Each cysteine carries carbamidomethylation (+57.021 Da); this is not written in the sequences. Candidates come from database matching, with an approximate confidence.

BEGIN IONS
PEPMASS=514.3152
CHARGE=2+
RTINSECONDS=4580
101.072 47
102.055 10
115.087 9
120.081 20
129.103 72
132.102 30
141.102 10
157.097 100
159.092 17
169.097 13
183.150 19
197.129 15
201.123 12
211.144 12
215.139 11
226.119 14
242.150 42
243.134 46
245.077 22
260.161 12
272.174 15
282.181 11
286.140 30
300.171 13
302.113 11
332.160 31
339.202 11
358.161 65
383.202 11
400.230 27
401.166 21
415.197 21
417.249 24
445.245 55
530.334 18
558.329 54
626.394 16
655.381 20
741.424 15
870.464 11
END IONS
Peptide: LPAYLPIQL
Est. probability: 99%
Next best: none close
Mods: none
Formula: C51H82N10O12
Monoisotopic mass: 1026.6114 Da
Mass error: +4.4 ppm
Matched intensity: 43%
Backbone bonds with an ion: 7 of 8
Source protein: Ubiquitin carboxyl-terminal hydrolase (LOC116289644, A0A6P8HA51)
Observed mass: 1026.616 Da
Cleavage: one end was not made by the enzyme
Fragment annotation: imm Q 101.072, y1 132.102, a2 183.150, b2 211.144, y2-18 242.150, y2-17 243.134, y2 260.161, b3 282.181, int PAY 332.160, int PIQ 339.202, a4 417.249, b4 445.245, a5 530.334, b5 558.329, b6 655.381

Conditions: Sample: Actinia fragacea. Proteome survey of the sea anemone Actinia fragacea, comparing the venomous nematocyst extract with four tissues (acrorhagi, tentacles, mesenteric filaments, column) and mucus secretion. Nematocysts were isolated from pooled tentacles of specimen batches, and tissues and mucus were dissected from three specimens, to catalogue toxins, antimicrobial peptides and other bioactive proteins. Recorded for this sample: extract: SDT buffer protein extract, trypsin digest. The sample was digested using trypsin. The fragmentation method was HCD, and the measurements were made on Q Exactive HF.